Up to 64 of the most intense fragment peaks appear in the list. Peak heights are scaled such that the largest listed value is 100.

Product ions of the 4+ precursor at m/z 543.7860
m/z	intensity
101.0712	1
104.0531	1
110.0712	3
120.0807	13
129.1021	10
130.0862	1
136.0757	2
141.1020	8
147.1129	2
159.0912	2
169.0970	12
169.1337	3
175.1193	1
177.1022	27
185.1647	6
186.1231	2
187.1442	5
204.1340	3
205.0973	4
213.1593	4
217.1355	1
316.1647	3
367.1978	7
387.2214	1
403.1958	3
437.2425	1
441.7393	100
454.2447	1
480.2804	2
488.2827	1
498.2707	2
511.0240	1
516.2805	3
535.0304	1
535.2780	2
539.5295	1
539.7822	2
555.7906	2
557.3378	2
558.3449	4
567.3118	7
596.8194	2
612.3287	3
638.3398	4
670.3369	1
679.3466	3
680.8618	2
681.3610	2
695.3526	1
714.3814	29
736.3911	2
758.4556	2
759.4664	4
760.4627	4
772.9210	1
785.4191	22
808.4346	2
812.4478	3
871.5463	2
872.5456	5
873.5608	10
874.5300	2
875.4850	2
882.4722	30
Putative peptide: AKEPFFLM[Oxidation]FATHDIHVPR
Assignment confidence: low, 55%
Other possibilities: something unlisted (low, 45%)
Identified fragments:
101.0712	1	none
104.0531	1	imm(M)
110.0712	3	imm(H)
120.0807	13	imm(F)
129.1021	10	none
130.0862	1	none
136.0757	2	none
141.1020	8	none
147.1129	2	none
159.0912	2	none
169.0970	12	none
169.1337	3	none
175.1193	1	y1
177.1022	27	none
185.1647	6	none
186.1231	2	y3^2
187.1442	5	none
204.1340	3	none
205.0973	4	none
213.1593	4	none
217.1355	1	none
316.1647	3	none
367.1978	7	none
387.2214	1	none
403.1958	3	none
437.2425	1	y7^2
441.7393	100	none
454.2447	1	none
480.2804	2	none
488.2827	1	none
498.2707	2	none
511.0240	1	none
516.2805	3	none
535.0304	1	none
535.2780	2	none
539.5295	1	precursor-NH3^4
539.7822	2	precursor-NH3^4 M+1
555.7906	2	none
557.3378	2	none
558.3449	4	none
567.3118	7	none
596.8194	2	y10^2
612.3287	3	none
638.3398	4	y11-CH4SO^2
670.3369	1	y11^2
679.3466	3	none
680.8618	2	none
681.3610	2	none
695.3526	1	none
714.3814	29	none
736.3911	2	none
758.4556	2	none
759.4664	4	none
760.4627	4	none
772.9210	1	none
785.4191	22	none
808.4346	2	none
812.4478	3	none
871.5463	2	none
872.5456	5	none
873.5608	10	none
874.5300	2	none
875.4850	2	none
882.4722	30	none

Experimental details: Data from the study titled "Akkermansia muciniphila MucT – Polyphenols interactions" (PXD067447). The origin of the sample is Akkermansia muciniphila ATCC BAA-835. Experimental condition: strain: MucT (ATCC BAA-835); material: cells; medium: basal medium; treatment: vehicle control; time: 21 h. Digestion enzyme: trypsin. Spectra from Orbitrap Exploris 480, fragmentation method HCD.